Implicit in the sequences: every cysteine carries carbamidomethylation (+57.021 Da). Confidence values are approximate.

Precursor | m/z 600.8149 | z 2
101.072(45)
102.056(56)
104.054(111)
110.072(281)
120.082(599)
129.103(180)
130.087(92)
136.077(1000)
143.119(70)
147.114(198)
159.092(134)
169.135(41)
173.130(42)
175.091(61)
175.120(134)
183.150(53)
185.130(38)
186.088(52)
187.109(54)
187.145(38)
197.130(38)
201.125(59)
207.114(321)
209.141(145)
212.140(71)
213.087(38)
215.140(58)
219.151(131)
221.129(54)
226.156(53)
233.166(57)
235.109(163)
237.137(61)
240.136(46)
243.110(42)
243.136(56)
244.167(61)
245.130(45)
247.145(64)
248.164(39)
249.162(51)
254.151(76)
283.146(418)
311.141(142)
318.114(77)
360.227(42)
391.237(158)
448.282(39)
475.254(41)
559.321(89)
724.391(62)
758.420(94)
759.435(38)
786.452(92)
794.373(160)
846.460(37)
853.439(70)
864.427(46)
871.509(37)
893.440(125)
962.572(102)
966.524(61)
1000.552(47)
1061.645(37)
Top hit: AYLEFETVTK
Estimated confidence: very high
Also possible: none close
Elemental formula: C56H85N11O18 | Theoretical neutral mass: 1199.6074 Da | Precursor mass error: +6.5 ppm | Backbone bonds with an ion: 6 of 9 | Source protein: Xaa-Pro aminopeptidase (CAALFM_C200360CA, A0A1D8PG26) | Protein's organism: Candida albicans | Neutral mass: 1199.615 Da
Ion assignments: 102.056 -> immonium E; 120.082 -> immonium F; 129.103 -> y1-18; 130.087 -> y1-17; 136.077 -> immonium Y; 147.114 -> y1; 207.114 -> a2; 235.109 -> b2; 248.164 -> y2; 448.282 -> y4; 475.254 -> y8-17^2+; 559.321 -> y5-18; 724.391 -> y6; 853.439 -> y7; 966.524 -> y8

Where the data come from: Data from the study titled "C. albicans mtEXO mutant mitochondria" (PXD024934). The sample originates from Candida albicans. Sample details: material: isolated mitochondria; extract: FASP trypsin digest. Proteolytic enzyme: trypsin. Run on LTQ Orbitrap Elite, fragmented with HCD.